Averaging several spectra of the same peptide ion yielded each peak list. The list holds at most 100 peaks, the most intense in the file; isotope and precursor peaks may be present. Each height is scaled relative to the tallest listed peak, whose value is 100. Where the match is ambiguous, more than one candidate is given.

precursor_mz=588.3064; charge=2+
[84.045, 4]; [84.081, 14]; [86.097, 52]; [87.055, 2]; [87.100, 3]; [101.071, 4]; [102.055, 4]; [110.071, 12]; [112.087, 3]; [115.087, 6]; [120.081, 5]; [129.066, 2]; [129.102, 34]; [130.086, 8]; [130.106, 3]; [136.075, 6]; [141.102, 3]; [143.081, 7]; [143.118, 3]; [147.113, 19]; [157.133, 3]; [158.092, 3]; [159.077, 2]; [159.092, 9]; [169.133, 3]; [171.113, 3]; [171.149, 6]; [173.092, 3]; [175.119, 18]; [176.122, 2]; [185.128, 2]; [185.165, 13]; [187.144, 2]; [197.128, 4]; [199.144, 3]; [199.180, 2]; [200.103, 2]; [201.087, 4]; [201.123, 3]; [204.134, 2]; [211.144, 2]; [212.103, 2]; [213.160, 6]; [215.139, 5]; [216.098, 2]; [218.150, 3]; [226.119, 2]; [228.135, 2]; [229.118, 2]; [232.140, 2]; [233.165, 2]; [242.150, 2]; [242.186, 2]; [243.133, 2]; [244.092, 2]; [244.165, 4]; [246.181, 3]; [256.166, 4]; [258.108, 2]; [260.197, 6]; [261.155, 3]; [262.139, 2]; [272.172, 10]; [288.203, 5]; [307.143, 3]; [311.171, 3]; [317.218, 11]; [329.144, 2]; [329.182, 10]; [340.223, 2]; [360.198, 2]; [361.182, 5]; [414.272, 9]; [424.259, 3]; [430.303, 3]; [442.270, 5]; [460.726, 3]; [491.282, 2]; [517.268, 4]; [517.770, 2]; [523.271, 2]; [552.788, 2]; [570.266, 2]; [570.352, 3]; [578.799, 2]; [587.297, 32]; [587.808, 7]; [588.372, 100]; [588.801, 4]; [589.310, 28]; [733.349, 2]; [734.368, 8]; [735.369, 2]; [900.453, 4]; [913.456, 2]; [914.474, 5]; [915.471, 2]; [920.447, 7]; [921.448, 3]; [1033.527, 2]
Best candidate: AALWNETKDK (prob. 99%)
Calculated mass: 1174.5982 Da | From protein: Phosphate import ATP-binding protein PstB (pstB, P0AAH0) | Residues: 137-146 | Taxon: Escherichia coli | Residues the ladder does not order: N5-E6, T7-K8
Assignments:
84.045,imm. E-H2O
84.081,imm. K-NH3
86.097,imm. L/I
87.055,imm. N
87.100,imm. L/I isotope
102.055,imm. E
115.087,a2
129.102,y1-H2O
130.086,y1-NH3
130.106,y1-H2O isotope
143.081,b2
147.113,y1
159.092,imm. W
256.166,b3
262.139,y2
460.726,y7++
491.282,y4
517.268,y8++
517.770,y8++ isotope
552.788,y9++
734.368,y6
735.369,y6 isotope
914.474,b8
915.471,b8 isotope
920.447,y7
921.448,y7 isotope
1033.527,y8

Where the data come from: Organism(s): Escherichia coli. Peptide fragmentation: HCD.